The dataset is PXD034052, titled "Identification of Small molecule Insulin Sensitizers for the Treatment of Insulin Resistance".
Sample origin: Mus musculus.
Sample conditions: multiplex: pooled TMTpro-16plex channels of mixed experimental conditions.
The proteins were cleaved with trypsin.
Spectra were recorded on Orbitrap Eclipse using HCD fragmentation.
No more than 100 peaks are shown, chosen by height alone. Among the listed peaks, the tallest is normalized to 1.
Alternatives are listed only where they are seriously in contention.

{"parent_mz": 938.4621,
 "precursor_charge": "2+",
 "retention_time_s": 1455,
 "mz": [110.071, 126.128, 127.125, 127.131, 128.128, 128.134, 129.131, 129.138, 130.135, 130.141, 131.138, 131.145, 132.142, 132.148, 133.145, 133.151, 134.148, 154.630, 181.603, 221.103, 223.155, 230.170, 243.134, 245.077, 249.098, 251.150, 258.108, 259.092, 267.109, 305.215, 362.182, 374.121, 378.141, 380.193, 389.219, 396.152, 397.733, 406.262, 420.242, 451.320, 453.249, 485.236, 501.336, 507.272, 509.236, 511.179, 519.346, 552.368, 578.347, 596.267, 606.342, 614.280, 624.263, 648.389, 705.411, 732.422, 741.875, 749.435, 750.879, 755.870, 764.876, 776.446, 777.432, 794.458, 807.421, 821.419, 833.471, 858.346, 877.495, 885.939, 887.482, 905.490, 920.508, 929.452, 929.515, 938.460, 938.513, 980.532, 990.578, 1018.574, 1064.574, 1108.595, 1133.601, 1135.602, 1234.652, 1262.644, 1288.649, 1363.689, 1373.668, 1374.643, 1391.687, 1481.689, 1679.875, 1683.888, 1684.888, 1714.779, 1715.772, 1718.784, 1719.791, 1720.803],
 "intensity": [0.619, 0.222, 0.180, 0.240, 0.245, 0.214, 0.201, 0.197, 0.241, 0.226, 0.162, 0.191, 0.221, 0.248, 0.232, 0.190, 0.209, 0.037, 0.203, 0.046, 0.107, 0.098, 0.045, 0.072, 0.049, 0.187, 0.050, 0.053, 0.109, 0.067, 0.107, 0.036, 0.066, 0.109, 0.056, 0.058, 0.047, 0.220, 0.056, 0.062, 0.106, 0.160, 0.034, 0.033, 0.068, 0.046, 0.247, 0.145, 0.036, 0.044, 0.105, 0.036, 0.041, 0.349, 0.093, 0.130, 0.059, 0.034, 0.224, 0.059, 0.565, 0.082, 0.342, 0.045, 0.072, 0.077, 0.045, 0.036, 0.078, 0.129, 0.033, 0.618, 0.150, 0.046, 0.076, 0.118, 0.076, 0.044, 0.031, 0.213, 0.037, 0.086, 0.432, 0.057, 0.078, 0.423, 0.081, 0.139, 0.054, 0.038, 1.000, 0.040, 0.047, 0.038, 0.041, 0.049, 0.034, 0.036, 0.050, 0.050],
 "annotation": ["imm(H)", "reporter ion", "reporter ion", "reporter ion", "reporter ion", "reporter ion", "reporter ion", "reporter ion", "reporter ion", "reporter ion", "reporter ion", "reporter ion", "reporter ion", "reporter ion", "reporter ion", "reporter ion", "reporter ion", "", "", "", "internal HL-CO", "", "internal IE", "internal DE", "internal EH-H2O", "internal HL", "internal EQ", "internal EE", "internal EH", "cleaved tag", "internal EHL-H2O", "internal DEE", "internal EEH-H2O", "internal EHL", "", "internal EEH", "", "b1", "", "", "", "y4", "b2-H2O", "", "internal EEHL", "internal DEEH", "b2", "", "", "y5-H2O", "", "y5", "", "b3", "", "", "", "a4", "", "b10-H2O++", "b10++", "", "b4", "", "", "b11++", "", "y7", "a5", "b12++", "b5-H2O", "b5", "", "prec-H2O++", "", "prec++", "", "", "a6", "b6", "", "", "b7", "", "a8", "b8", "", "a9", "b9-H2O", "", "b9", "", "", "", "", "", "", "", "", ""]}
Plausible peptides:
1) [+304.2071]-TIEEQLDEEHLES (prob. 0.99)
Precursor error: +1.4 ppm | Share of listed intensity explained: 79% | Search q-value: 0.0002 | Observed mass: 1874.910 Da | Stretches of unproven order: none